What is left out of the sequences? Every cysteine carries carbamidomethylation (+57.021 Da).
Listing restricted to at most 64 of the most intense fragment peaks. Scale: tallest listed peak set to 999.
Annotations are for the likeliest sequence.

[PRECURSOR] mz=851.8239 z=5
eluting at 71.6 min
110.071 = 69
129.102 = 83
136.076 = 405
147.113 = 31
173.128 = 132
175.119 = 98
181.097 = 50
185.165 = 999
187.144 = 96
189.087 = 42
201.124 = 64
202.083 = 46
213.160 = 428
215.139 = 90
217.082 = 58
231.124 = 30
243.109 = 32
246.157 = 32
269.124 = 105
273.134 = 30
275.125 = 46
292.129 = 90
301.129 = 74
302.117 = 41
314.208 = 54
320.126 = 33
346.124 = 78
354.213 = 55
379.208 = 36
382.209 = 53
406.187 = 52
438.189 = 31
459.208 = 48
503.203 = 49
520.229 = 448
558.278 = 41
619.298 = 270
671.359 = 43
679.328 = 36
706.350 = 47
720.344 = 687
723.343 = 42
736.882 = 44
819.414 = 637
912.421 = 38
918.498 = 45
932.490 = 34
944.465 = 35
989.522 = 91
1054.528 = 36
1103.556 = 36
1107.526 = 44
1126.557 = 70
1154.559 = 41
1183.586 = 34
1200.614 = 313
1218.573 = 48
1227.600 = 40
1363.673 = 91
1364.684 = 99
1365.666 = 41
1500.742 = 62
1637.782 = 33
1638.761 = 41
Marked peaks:
  175.119 y1 +R
  246.157 y2 +A
  406.187 y3 +C
  520.229 y4 +N
  619.298 y5 +V
  720.344 y6 +T
  819.414 y7 +V
  932.490 y8 +I
  989.522 y9 +G
  1103.556 y10 +N
  1200.614 y11 +P
  1363.673 y12 +Y
  1500.742 y13 +H
  1637.782 y14 +H
  213.160 b2 +VL
  314.208 b3 +T
  558.278 b5 +DE
  671.359 b6 +L
  503.203 y4-NH3
  1183.586 y11-NH3
  918.498 b8-H2O
  185.165 a2
  173.128 internal VT-CO
  187.144 internal LT-CO
  189.087 internal TS
  201.124 internal VT
  202.083 internal NS
  215.139 internal LT
  217.082 internal TD
  243.109 internal QN
  269.124 internal PNG
  273.134 internal HY-CO
  275.125 internal HH
  292.129 internal YQ
  301.129 internal HY
  302.117 internal TSM-H2O
  320.126 internal TSM
  346.124 internal TDE
  379.208 internal QIH
  382.209 internal PNGI
  438.189 internal HHY
  459.208 internal LTDE
  110.071 immonium H
  136.076 immonium Y
  1364.684 y12 13C
Candidate peptides: {"VLTDELKHGMTLTSMYQNSNIQIHHYPNGIVTVNCAR": "99%"}
Modified residues: only the fixed ones
Chemical formula: C183H292N54O57S3
Monoisotopic mass: 4254.0773 Da
Precursor mass error: +1.4 ppm
Intensity explained: 88%
Cleavages seen: 18 of 36
Protein match: Transforming growth factor-beta-induced protein ig-h3 (TGFBI, Q15582)
Location: 180-216
Measured neutral mass: 4254.083 Da

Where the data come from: In terms of species, the sample is from Homo sapiens. Conditions of this sample: clinical group: histologically normal; time: adult; material: rectum; extract: basic reversed-phase peptide fractionation; method: basic reversed-phase fractionation, LTQ Orbitrap Elite; fraction: 04. Proteins were cut into peptides with trypsin. Peptide fragmentation: HCD.